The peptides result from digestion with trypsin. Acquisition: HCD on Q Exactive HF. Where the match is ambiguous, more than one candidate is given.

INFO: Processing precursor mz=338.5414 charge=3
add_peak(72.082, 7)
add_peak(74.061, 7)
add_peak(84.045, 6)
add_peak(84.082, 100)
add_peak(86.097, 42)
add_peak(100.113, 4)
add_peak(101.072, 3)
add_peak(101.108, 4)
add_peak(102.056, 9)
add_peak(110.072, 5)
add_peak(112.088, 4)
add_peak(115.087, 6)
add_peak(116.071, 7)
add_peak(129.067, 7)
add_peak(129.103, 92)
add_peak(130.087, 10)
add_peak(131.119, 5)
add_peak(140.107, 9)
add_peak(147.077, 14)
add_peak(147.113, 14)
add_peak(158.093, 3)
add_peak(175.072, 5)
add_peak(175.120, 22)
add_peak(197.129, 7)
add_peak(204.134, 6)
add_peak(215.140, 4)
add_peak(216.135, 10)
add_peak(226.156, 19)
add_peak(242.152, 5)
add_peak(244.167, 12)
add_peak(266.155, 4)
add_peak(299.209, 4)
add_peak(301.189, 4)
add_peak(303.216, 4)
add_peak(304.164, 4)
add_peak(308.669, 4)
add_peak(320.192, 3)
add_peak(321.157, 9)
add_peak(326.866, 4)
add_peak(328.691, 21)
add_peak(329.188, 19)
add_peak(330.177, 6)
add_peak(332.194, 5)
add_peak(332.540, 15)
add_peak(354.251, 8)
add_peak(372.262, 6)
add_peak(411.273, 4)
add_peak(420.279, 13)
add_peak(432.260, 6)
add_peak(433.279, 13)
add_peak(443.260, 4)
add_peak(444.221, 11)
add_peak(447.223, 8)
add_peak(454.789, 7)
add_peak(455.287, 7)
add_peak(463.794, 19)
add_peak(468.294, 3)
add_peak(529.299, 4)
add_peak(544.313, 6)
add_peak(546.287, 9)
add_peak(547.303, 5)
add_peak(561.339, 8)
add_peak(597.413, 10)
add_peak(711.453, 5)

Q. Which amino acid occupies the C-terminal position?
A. K = lysine.

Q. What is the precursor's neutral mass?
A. The value is 1012.602 Da, the product of (m/z − 1.00728) and 3.

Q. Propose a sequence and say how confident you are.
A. SSKNPKKPK, 0.99

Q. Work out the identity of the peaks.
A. y1^2+ = 74.061; immonium K-NH3 = 84.082; immonium K = 101.108; y1-H2O = 129.103; y1-NH3 = 130.087; a2 = 147.077; y1 = 147.113; b2 = 175.072; y2-H2O = 226.156; y2 = 244.167; y5^2+ = 299.209; SKN internal = 330.177; prec-H2O^3+ = 332.540; y3-H2O = 354.251; y3 = 372.262; y7^2+ = 420.279; y8-H2O^2+ = 454.789; y8-H2O^2+ isotope = 455.287; y8^2+ = 463.794; KNPK internal = 468.294; y5 = 597.413; y6 = 711.453

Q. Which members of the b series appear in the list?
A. b2.

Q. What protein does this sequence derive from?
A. Histone H1.1 (H1-1, Q02539), residues 165 to 173.

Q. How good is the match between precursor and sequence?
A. Error in ppm: -0.5 (calculated m/z 338.5416).